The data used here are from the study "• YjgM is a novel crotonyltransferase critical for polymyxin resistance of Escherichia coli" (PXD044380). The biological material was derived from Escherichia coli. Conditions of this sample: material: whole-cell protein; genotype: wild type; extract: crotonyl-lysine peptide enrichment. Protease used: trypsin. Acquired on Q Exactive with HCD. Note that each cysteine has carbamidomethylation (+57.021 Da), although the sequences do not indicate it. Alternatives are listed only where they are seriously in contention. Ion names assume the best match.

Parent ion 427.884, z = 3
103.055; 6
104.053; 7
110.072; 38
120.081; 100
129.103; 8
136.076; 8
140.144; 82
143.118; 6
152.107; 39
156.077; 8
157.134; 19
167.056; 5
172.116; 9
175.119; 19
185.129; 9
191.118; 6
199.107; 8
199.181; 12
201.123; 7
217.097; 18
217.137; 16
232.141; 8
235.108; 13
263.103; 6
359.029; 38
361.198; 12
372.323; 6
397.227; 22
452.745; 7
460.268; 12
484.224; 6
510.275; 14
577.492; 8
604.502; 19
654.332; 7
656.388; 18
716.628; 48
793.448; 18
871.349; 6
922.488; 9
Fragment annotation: y1 +R 175.119; y2 +W 361.198; y3 +V 460.268; y4 +K(cr) 656.388; y5 +H 793.448; y5++ 397.227; y6 +E 922.488; y7++ +P 510.275; b2 +FD 263.103; y6-H2O++ 452.745; a2 235.108; Imm-H 110.072; Imm-F 120.081
Assignment: FDPEHK(cr)VWR
Estimated probability: 99%
Other candidates: nothing close
PTMs: crotonylation on K6
Elemental formula: C61H84N16O15
Monoisotopic mass: 1280.6302 Da
Intensity explained: 41%
Backbone bonds with an ion: 7 of 8
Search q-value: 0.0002
From protein: Lipopolysaccharide export system permease protein LptG (lptG, P0ADC6)
Residues: 197-205
Observed mass: 1280.630 Da